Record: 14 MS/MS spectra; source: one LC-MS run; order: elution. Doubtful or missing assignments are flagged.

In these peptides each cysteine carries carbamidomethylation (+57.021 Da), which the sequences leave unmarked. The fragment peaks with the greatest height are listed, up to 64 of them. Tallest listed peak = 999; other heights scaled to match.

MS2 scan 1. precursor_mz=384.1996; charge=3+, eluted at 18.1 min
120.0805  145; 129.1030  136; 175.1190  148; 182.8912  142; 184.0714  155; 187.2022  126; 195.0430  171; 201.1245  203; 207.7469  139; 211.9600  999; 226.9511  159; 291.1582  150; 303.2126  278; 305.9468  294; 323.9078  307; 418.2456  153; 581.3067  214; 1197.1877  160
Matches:
1. NNDIIYDKR (secure, 99%)
PTMs: none; Matched intensity: 23%; Order taken from the database: N1-I5
Fragment assignments:
y1 175.1190
y4(2+) 291.1582
y2 303.2126
y3 418.2456
y4 581.3067

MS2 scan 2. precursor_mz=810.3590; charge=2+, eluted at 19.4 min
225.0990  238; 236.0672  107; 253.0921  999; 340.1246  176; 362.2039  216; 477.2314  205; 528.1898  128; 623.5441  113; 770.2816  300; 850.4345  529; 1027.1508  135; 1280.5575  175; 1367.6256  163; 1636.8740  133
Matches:
1. DHSGMNQPYIDSQK (probable, 90%)
PTMs: none; Matched intensity: 82%; Order taken from the database: D1-H2, G4-M5, N6-Q7, P8-I10, S12-K14
Fragment assignments:
a2 225.0990
b2 253.0921
b3 340.1246
y3 362.2039
y4 477.2314
b5 528.1898
b7 770.2816
y7 850.4345
y12 1367.6256

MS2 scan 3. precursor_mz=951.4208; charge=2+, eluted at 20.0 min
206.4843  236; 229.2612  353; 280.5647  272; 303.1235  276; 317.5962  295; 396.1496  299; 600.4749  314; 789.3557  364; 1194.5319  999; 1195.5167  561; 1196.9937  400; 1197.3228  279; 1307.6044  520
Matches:
1. ENTSYINQYNNSGGANR (uncertain, 60%)
Fragment assignments:
y8 789.3557
y11 1194.5319
y12 1307.6044

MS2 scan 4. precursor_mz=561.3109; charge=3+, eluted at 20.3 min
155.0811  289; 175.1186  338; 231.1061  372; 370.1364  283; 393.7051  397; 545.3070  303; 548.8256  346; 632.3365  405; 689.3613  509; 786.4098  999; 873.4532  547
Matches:
1. LQKQPLTSPGSVSPSR (probable, 90%)
PTMs: none; Matched intensity: 79%; Order taken from the database: L1-T7, V12-S15
Fragment assignments:
int. PG 155.0811
y1 175.1186
y8(2+) 393.7051
y5 545.3070
y6 632.3365
y7 689.3613
y8 786.4098
y9 873.4532

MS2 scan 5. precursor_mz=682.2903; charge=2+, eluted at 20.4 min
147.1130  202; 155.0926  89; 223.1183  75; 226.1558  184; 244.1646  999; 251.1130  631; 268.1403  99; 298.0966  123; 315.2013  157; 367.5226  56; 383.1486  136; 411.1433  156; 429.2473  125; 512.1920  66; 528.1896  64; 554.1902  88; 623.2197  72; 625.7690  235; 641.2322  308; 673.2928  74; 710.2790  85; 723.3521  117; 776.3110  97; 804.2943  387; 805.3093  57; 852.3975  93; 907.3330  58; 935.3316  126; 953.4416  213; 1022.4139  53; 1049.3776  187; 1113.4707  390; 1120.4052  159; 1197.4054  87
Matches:
1. (+42.01)-AHCTEYMNAPK (secure, 99%)
PTMs: acetylation on the N-terminus; Matched intensity: 89%; Order taken from the database: none
Fragment assignments:
y1 147.1130
a2 223.1183
y2-H2O 226.1558
y2 244.1646
b2 251.1130
int. HC 298.0966
y3 315.2013
a3 383.1486
b3 411.1433
y4 429.2473
b4 512.1920
int. HCTE 528.1896
int. CTEY 554.1902
b5-H2O 623.2197
y10(2+) 625.7690
b5 641.2322
precursor-H2O(2+) 673.2928
y6 723.3521
b6 804.2943
y7 852.3975
b7 935.3316
y8 953.4416
b8 1049.3776
y9 1113.4707
b9 1120.4052

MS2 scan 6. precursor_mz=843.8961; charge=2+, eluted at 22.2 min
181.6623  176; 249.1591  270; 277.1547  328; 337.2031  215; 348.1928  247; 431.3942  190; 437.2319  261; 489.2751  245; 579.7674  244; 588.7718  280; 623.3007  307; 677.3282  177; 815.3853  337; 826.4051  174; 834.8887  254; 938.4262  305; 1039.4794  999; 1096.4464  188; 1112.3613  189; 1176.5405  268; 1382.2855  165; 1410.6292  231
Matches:
1. LYAYHTFNGSEQTR (probable, 90%)
PTMs: none; Matched intensity: 60%; Order taken from the database: L1-Y2, F7-N8, G9-R14
Fragment assignments:
a2 249.1591
b2 277.1547
b3 348.1928
y10-H2O(2+) 579.7674
y10(2+) 588.7718
y6 677.3282
precursor-H2O(2+) 834.8887
y8 938.4262
y9 1039.4794
y10 1176.5405
y12 1410.6292

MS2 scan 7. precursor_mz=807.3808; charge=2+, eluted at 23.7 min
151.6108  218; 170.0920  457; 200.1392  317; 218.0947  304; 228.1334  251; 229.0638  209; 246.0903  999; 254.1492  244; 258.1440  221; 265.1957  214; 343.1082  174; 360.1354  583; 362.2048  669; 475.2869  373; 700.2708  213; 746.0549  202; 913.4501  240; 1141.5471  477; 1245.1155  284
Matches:
1. NMNINNSSTYISQK (probable, 90%)
PTMs: none; Matched intensity: 72%; Order taken from the database: N1-M2, S7-Y10, S12-K14
Fragment assignments:
int. NI-CO 200.1392
a2 218.0947
int. NI 228.1334
b2-NH3 229.0638
b2 246.0903
y2-NH3 258.1440
b3-NH3 343.1082
b3 360.1354
y3 362.2048
y4 475.2869
y8 913.4501
y10 1141.5471

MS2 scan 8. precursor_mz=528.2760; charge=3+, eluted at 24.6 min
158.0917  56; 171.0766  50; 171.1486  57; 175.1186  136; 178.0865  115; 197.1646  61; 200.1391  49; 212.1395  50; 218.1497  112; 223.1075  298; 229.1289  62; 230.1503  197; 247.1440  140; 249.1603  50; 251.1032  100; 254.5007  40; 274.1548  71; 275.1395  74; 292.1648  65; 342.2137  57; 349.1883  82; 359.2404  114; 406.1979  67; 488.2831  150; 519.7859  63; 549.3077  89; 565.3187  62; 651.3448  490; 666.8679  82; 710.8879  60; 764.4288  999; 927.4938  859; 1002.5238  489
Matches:
1. YSTTKPLNESLMAK (probable, 90%)
PTMs: none; Matched intensity: 24%; Order taken from the database: Y1-S2, T3-K5, P6-E9, S10-L11, A13-K14
Fragment assignments:
y2-H2O 200.1391
y2 218.1497
a2 223.1075
b2 251.1032
y3 349.1883
y5 549.3077
y12(2+) 666.8679
y9 1002.5238

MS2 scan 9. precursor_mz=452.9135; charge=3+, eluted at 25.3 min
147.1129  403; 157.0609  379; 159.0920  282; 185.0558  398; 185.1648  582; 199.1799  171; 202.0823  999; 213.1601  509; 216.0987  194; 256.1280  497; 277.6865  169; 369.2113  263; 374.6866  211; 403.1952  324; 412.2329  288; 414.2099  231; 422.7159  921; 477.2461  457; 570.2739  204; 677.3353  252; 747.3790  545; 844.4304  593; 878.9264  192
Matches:
1. SNVLVPSTFHQK (probable, 90%)
PTMs: none; Matched intensity: 60%; Order taken from the database: S1-N2, V3-V5, S7-F9, H10-Q11
Fragment assignments:
y1 147.1129
b2-NH3 185.0558
int. VL-CO 185.1648
b2 202.0823
int. VL 213.1601
y3 412.2329
y7-NH3(2+) 414.2099
y7(2+) 422.7159
y6 747.3790
y7 844.4304

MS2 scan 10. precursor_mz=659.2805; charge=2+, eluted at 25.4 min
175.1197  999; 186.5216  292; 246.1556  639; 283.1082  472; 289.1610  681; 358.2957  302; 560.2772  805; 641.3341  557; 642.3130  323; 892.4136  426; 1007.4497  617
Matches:
1. M(+15.99)YDGGFLNDNR (probable, 90%)
PTMs: oxidation on M1; Matched intensity: 52%; Order taken from the database: M1-Y2, G4-D9
Fragment assignments:
y1 175.1197
a2 283.1082
y2 289.1610
y8 892.4136
y9 1007.4497

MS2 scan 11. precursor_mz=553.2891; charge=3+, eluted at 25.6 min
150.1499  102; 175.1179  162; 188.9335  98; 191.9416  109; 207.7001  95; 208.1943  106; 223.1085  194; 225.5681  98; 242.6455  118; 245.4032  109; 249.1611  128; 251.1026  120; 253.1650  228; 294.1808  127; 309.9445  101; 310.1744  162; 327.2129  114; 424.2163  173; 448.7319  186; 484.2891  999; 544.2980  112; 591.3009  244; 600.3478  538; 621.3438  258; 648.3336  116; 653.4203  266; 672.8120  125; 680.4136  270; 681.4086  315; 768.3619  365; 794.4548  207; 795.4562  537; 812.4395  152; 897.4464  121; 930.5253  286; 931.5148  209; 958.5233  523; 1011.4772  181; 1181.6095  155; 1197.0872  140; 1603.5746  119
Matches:
1. ISYIGLDKSQTYNR (probable, 90%)
PTMs: none; Matched intensity: 16%; Order taken from the database: I1-I4, G5-L6, S9-N13
Fragment assignments:
y1 175.1179
y7(2+) 448.7319
b10-H2O(2+) 544.2980
y10(2+) 591.3009
y6 768.3619
y8 1011.4772
y10 1181.6095

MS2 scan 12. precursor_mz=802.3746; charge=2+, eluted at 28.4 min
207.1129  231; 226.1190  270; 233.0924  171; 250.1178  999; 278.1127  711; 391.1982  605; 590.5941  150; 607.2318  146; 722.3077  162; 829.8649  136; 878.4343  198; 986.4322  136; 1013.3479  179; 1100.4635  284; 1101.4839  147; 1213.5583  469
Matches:
1. NYIINTYNNMESK (probable, 90%)
PTMs: none; Matched intensity: 67%; Order taken from the database: N1-Y2, T6-Y7, N8-K13
Fragment assignments:
a2 250.1178
b2 278.1127
b3 391.1982
y6 722.3077
y8 986.4322
y9 1100.4635
y10 1213.5583

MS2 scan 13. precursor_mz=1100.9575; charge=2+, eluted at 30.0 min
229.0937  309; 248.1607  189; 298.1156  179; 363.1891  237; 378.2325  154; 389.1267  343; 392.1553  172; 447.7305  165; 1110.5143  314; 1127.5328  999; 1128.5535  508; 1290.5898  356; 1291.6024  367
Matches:
1. NNCMNNYYPYNNYIDTK (probable, 90%)
PTMs: only the fixed ones; Matched intensity: 77%; Order taken from the database: M4-Y7, P9-I14, T16-K17
Fragment assignments:
b2 229.0937
y2 248.1607
y3 363.1891
b3 389.1267
int. NNY 392.1553
y9-NH3 1110.5143
y9 1127.5328
y10 1290.5898
y10 M+1 1291.6024

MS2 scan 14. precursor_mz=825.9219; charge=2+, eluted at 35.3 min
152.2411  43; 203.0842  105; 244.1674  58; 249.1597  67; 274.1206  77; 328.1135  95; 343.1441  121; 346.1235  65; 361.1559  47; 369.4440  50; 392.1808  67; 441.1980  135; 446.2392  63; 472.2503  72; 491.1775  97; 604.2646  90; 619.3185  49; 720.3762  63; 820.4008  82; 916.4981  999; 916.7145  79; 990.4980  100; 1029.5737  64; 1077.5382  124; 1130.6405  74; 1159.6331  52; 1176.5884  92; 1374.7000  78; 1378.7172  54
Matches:
1. IYDETIPVGNFVQR (probable, 90%)
PTMs: none; Matched intensity: 50%; Order taken from the database: I1-Y2, E4-T5, P7-V8, G9-R14
Fragment assignments:
a2 249.1597
int. DET-H2O 328.1135
int. DET 346.1235
b3 392.1808
b5-H2O 604.2646
y6 720.3762
y8 916.4981
y9 1029.5737
y12 1374.7000
Likely co-fragmented peptide: MAASIVSAVSNFNNPK (2+), giving b2 203.0842, y2 244.1674, b3 274.1206, b4 361.1559, y4 472.2503, y5 619.3185, y9 990.4980

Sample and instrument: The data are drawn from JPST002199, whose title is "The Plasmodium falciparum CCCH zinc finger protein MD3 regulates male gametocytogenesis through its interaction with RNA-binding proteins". Digestion protease: trypsin. Precursor fragmentation: HCD.